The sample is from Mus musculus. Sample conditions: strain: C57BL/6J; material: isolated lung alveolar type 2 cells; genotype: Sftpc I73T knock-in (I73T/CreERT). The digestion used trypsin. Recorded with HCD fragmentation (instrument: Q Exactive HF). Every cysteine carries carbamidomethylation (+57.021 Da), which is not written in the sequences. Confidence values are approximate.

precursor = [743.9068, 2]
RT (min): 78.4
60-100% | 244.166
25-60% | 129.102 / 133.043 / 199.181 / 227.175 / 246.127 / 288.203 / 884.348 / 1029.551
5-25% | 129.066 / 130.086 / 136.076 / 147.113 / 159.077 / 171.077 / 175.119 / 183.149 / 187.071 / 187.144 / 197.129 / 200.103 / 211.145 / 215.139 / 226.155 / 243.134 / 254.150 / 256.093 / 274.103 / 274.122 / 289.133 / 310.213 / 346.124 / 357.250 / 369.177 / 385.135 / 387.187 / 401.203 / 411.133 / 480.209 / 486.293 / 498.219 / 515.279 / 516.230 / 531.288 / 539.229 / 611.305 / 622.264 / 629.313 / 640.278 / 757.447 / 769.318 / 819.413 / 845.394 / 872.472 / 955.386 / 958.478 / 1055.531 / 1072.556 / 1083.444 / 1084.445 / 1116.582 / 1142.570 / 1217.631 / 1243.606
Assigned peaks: no assignments
Hits: no peptide assigned
Neutral mass: 1485.799 Da